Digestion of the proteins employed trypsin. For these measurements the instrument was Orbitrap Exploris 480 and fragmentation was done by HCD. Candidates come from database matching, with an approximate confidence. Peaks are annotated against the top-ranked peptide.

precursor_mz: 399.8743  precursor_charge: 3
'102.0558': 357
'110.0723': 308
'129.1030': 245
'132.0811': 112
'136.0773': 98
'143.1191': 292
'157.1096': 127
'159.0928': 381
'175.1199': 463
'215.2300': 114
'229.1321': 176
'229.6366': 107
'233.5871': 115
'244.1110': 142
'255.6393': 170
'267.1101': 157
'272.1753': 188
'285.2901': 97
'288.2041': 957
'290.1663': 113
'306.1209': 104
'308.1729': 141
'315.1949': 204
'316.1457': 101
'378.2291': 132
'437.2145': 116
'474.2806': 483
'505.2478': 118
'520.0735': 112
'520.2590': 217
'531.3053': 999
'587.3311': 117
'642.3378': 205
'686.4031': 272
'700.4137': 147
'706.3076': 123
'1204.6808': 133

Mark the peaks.
y1 +R (175.1199) | y2 +L (288.2041) | y3 +W (474.2806) | y4 +G (531.3053) | b3 +GIH (308.1729) | b4 +E (437.2145) | y1-18 (157.1096) | y3-17^2 (229.1321) | y5-18 (642.3378) | y8-18^2 (505.2478) | b5-18 (520.2590) | a2 (143.1191) | int(GW) (244.1110) | int(HE) (267.1101) | E immonium (102.0558) | H immonium (110.0723) | W immonium (159.0928) | y3-17^2 isotope (229.6366)

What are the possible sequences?
* GIHETEGWLR (prob. 0.99)

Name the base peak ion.
m/z 531.3053 is labelled y4, which refers to the last 4 residues (GWLR), charge 1+.

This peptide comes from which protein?
Aldehyde ferredoxin oxidoreductase (DEACI_1279, A0A8S0XB11), residues 141 to 150.

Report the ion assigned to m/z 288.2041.
The peak at m/z 288.2041 belongs to y2, i.e. the last 2 residues (LR), charge 1+.